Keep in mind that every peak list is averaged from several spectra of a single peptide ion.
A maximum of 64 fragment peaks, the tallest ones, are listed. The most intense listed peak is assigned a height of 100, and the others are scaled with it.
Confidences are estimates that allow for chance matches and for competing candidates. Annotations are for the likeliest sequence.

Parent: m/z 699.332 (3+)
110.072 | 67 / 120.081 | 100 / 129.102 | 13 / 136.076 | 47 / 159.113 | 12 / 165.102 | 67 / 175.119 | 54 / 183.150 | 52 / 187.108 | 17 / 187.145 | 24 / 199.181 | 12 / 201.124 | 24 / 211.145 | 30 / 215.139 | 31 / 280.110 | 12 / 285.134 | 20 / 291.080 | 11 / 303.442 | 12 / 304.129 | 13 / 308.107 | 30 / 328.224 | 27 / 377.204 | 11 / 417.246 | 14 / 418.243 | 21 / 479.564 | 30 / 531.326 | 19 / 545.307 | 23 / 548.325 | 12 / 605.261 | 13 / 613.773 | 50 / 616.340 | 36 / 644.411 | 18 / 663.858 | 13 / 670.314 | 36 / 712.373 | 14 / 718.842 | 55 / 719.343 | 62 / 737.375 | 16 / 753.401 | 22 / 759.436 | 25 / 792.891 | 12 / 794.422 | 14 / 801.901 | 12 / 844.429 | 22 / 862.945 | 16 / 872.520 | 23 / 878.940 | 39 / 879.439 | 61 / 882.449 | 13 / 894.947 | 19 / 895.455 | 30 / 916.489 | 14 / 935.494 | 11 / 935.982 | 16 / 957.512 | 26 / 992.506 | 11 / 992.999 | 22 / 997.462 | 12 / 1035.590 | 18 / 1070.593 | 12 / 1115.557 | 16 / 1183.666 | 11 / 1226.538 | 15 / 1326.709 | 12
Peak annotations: 120.08 -> immonium F, 136.08 -> immonium Y, 175.12 -> y1+, 280.11 -> a2+, 308.11 -> b2+, 418.24 -> y3+, 531.33 -> y4+, 644.41 -> y5+, 663.86 -> y11++, 737.38 -> y12++, 759.44 -> y6+, 792.89 -> y13-H2O++, 801.90 -> y13++, 862.95 -> y15-CH4SO++, 872.52 -> y7+, 894.95 -> y15++, 895.46 -> y15++ 13C, 1035.59 -> y8+, 1326.71 -> y11+
Hits:
1) FC[Carbamidomethyl]SVEM[Oxidation]GSFYLDIIKDR (prob. 99%)
Modified residues: carbamidomethylation on C2 and oxidation on M6
Molecular formula: C93H142N22O29S2
Monoisotopic mass: 2094.9754 Da
Explained intensity: 31%
Backbone bonds with an ion: 11 of 16
Organism: Escherichia coli
Residues whose order the peaks leave open: F1-C2, S3-V4, G7-F9, K15-D16

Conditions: The sample originates from Escherichia coli. For these spectra the fragmentation method was HCD.